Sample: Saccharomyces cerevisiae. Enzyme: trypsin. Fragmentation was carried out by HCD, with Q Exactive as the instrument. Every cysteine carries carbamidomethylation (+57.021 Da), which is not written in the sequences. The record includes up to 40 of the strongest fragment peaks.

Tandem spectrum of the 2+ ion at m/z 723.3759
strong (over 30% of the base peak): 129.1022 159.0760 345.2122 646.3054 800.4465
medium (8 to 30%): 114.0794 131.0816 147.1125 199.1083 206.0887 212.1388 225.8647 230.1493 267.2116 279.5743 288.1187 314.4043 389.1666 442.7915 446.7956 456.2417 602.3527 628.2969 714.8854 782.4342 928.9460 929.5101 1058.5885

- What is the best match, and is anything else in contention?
  SAETKEPTKEPTK
Reliability: almost certain

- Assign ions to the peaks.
  129.10 [y1-H2O]; 131.08 [a2]; 147.11 [y1]; 159.08 [b2]; 199.11 [int(PT)]; 230.15 [y2-H2O]; 288.12 [b3]; 345.21 [y3]; 389.17 [b4]; 456.24 [y4-H2O]; 602.35 [y5]; 628.30 [b6-H2O]; 646.31 [b6]; 782.43 [y7-H2O]; 800.45 [y7]

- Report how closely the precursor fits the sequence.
  m/z calculated: 723.3777. Resulting error: -2.6 ppm.

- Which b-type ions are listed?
  b2, b3, b4 and b6.

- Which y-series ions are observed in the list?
  y1, y3, y5 and y7.

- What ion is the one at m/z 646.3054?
  The peak at m/z 646.3054 comes from b6, that is, the first 6 residues (SAETKE), charge 1+.